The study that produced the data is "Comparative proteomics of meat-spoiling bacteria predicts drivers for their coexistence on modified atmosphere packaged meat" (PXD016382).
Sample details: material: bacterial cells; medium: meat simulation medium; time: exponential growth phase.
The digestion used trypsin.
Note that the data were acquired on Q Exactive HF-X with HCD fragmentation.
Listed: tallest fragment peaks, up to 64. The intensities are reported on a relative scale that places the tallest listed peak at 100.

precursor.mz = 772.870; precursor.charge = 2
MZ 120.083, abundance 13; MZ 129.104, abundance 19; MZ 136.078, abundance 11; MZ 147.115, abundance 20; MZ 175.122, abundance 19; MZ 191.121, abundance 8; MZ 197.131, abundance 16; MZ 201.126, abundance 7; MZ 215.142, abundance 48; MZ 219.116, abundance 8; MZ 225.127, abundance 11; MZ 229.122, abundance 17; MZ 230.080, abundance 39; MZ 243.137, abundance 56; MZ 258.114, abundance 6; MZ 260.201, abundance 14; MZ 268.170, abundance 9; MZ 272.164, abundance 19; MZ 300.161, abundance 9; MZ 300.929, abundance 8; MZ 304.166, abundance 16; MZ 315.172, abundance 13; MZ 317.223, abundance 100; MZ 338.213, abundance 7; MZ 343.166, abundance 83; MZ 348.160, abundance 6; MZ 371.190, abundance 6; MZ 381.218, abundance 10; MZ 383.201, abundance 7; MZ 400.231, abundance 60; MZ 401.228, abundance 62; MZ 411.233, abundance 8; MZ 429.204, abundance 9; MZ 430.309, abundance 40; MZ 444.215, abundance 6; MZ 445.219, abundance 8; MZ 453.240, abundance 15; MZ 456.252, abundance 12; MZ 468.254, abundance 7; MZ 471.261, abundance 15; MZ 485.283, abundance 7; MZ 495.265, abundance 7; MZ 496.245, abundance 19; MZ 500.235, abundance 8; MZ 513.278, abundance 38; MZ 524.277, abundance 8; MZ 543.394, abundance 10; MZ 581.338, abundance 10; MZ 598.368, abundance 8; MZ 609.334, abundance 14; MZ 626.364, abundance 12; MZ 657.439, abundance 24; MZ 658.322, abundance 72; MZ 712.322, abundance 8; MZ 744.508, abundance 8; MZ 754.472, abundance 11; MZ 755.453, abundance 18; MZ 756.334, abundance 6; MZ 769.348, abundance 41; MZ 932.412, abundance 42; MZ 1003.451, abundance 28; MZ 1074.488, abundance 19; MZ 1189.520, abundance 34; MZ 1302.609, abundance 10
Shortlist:
* ELIDAAYGSDEYAK (confidence 98%)
Mods: none
Calculated mass: 1543.7042 Da
Intensity explained: 31%
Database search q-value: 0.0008
Precursor neutral mass: 1543.725 Da
Fragment assignments:
129.104: y1-H2O
136.078: imm(Y)
147.115: y1
201.126: y2-NH3
215.142: a2
225.127: b2-H2O
243.137: b2
258.114: int(DAA)
300.161: int(IDA)
338.213: b3-H2O
381.218: y3
453.240: b4-H2O
524.277: b5-H2O
712.322: y6
769.348: y7
932.412: y8
1003.451: y9
1074.488: y10
1189.520: y11
1302.609: y12